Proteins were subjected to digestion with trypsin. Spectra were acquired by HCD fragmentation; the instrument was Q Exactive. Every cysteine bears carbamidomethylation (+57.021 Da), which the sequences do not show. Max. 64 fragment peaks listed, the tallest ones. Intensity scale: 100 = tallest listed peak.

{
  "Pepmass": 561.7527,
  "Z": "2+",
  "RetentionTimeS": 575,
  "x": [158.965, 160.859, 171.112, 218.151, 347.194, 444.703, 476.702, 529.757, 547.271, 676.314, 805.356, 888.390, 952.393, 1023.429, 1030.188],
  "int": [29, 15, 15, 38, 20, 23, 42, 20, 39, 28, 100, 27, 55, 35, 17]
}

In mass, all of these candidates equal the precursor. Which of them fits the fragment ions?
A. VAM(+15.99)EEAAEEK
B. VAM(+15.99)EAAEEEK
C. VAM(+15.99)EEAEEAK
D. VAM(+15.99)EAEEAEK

VAM(+15.99)EEAEEAK, option C. The counts of b and y ions that match are 7 for A, 6 for B, 9 for C and 7 for D.

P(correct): 99%
Ion assignments: 171.11: b2, 218.15: y2, 347.19: y3, 444.70: y8-CH4SO++, 476.70: y8++, 529.76: parent-CH4SO++, 547.27: y5, 676.31: y6, 805.36: y7, 888.39: y8-CH4SO, 952.39: y8, 1023.43: y9